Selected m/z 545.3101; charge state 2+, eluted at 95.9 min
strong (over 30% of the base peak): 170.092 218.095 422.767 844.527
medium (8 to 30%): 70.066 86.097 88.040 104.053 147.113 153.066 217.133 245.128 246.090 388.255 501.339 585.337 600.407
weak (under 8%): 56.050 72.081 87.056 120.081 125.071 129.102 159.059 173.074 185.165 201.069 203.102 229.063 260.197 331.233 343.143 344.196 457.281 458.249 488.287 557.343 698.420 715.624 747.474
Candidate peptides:
1. NMPFVLGAIK (confident, 99%)
PTMs: none
Formula: C51H84N12O12S
Monoisotopic mass: 1088.6052 Da
Error: +0.4 ppm
Annotated peaks: 147.113 -> y1 | 260.197 -> y2 | 331.233 -> y3 | 388.255 -> y4 | 501.339 -> y5 | 600.407 -> y6 | 747.474 -> y7 | 844.527 -> y8 | 422.767 -> y8^2 | 488.287 -> y9^2 | 246.090 -> b2 | 343.143 -> b3 | 129.102 -> y1-H2O | 229.063 -> b2-NH3 | 87.056 -> a1 | 218.095 -> a2 | 217.133 -> internal PF-CO | 245.128 -> internal PF | 344.196 -> internal PFV | 457.281 -> internal PFVL | 585.337 -> internal PFVLGA | 70.066 -> immonium P | 72.081 -> immonium V | 86.097 -> immonium L/I | 104.053 -> immonium M | 120.081 -> immonium F

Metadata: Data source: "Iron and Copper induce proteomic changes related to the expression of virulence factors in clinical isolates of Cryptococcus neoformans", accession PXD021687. Sample organism: Cryptococcus neoformans VNI. Recorded for this sample: strain: clinical isolate 2807 (VNI); material: cytoplasmic protein extract of yeast cells; medium: minimal medium. The protease used was trypsin. Instrument | Q Exactive HF.